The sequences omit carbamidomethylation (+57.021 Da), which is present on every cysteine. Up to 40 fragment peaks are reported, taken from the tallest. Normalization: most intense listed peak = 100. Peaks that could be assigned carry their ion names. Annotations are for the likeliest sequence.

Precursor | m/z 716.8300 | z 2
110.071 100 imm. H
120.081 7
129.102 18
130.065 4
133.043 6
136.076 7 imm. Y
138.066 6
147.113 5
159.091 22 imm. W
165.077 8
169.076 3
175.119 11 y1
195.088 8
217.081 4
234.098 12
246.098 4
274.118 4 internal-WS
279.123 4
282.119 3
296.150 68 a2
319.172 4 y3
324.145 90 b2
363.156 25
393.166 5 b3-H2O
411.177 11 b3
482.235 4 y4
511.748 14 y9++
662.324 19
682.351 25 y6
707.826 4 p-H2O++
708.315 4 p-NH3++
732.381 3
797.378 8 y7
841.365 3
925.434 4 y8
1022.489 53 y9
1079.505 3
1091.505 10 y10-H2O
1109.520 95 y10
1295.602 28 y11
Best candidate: HWSPQDSLYGSR (0.90)
Modified residues: none
Error: -5.4 ppm
Protein match: Glutaminyl-peptide cyclotransferase (QPCT, Q16769)
Location: 206-217
Species: Homo sapiens
Precursor neutral mass: 1431.645 Da

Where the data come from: Sampled organism(s): Homo sapiens. Recorded for this sample: material: urine; clinical group: healthy; extract: protein fraction (ultrafiltration retentate, digested); fraction: fraction 7-9; method: LC-MS/MS, Q Exactive. Fragmentation technique: HCD.